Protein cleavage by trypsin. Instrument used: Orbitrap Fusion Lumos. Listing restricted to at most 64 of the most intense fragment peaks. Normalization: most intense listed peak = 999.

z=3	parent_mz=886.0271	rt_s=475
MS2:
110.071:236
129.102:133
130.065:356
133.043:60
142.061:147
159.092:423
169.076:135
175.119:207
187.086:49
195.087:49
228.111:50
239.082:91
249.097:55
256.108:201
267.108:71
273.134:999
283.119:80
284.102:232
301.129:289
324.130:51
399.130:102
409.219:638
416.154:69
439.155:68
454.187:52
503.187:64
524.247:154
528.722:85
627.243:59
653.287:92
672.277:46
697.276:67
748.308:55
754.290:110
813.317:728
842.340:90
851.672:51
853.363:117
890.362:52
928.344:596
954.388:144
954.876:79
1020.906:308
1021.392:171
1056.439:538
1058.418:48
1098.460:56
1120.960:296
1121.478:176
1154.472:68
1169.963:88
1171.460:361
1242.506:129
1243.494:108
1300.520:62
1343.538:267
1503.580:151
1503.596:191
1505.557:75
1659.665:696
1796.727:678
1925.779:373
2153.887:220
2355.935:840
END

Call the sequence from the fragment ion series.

In neutral form, the 3+ precursor at m/z 886.0271 has a mass of 2655.059 Da.

y fragments, read from the C-terminus, starting with one water and one proton (19.018):
y1 175.119: +156.101 = R
y3 409.219: +234.100 = tentatively A + Y, or F + S, or H + P, order unknown
y4 524.247: +115.028 = D
y5 653.287: +129.040 = E
y6 813.317: +160.030 = C(+57.02)
y7 928.344: +115.027 = D
y8 1056.439: +128.095 = K
y9 1171.460: +115.021 = D
y10 1242.506: +71.046 = A
y11 1343.538: +101.032 = T
y12 1503.580: +160.042 = C(+57.02)
y 1659.665: +156.085 = tentatively R, or G + V, order unknown
y 1796.727: +137.062 = H
y 1925.779: +129.052 = E
y 2153.887: +228.108 = tentatively D + L/I, or E + V, or M + P, order unknown
y 2355.935: +202.048 = tentatively D + S, order unknown
The gap from the last y ion to the whole peptide (MH+) is 300.13, which corresponds to tentatively H + Y, or N + W, order unknown

b series, N-terminal residue first, counted from a proton (1.007):
b2 301.129: +300.122 = tentatively H + Y, or N + W, order unknown
b3 416.154: +115.025 = D
b4 503.187: +87.033 = S

These steps get as far as [300.122]DS[228.108]EH[156.085]C(cam)TADKDC(cam)ED[234.100]R, leaving the gaps open.

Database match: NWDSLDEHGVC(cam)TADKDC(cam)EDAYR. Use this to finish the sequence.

300.122 = NW (calculated 300.122)
228.108 = LD (calculated 228.111)
156.085 = GV (calculated 156.090)
234.100 = AY (calculated 234.100)
Peptide mass: 2655.060 Da (calculated).

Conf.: 99%
What each peak is:
Imm-H: 110.071
Imm-C(cam): 133.043
Imm-W: 159.092
y1: 175.119
internal-HG: 195.087
internal-EH-H2O: 249.097
internal-EH: 267.108
a2: 273.134
b2-H2O: 283.119
b2-NH3: 284.102
b2: 301.129
internal-EHG: 324.130
b3-NH3: 399.130
y3: 409.219
b3: 416.154
internal-DEHG: 439.155
internal-HGVC(cam): 454.187
b4: 503.187
y4: 524.247
y8++: 528.722
y5: 653.287
y11++: 672.277
y6: 813.317
y15-NH3++: 890.362
y7: 928.344
y16-H2O++: 954.388
y16-NH3++: 954.876
y17++: 1020.906
y8: 1056.439
y19++: 1120.960
y20-NH3++: 1169.963
y9: 1171.460
y10: 1242.506
y11: 1343.538
y12: 1503.580
y14: 1659.665
y15: 1796.727
y16: 1925.779
y18: 2153.887
y20: 2355.935